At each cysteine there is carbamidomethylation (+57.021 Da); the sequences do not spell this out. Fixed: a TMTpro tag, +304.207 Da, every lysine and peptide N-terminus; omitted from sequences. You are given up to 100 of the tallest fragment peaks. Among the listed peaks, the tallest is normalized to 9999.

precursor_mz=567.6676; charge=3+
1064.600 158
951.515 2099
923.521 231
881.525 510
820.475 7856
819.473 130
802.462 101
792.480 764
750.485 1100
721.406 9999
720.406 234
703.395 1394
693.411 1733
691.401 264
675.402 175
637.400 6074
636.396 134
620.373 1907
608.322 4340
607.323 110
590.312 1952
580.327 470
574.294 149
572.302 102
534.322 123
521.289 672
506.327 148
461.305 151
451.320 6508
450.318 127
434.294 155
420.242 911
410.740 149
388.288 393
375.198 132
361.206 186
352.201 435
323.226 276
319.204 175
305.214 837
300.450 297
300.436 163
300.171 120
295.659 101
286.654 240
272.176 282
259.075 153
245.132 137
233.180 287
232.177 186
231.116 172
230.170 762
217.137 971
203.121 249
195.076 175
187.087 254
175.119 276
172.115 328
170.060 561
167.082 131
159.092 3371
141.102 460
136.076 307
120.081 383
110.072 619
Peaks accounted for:
y1 +K 451.320
y2 +W 637.400
y2(2+) 319.204
y3 +L 750.485
y4 +M 881.525
b1 +D 420.242
b2 +T 521.289
b3 +S 608.322
b4 +L 721.406
b5 +V 820.475
b6 +M 951.515
b7 +L 1064.600
y1-NH3 434.294
y2-NH3 620.373
b3-H2O 590.312
b4-H2O 703.395
b5-H2O 802.462
a3 580.327
a4 693.411
a5 792.480
a6 923.521
internal VM-CO 203.121
internal ML-CO 217.137
internal VM 231.116
internal ML 245.132
internal LW-CO 272.176
internal LW 300.171
imm. W 159.092
intact tag 305.214
ID: DTSLVMLWK
Estimated confidence: 0.99
Runners-up: none in contention
Monoisotopic mass: 1699.9828 Da
Explained intensity: 86%
Bond coverage: 8 of 8
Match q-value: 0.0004

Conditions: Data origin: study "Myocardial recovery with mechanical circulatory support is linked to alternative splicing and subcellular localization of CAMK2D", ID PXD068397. The sample material stems from Homo sapiens. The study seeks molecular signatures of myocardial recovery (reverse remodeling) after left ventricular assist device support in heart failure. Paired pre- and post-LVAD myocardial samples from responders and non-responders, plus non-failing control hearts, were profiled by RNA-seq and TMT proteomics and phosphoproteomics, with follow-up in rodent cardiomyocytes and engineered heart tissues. The enzyme used for digestion was trypsin. Analysis was carried out on Q Exactive HF-X. The software merged each recognised isotope cluster into one peak at charge 1.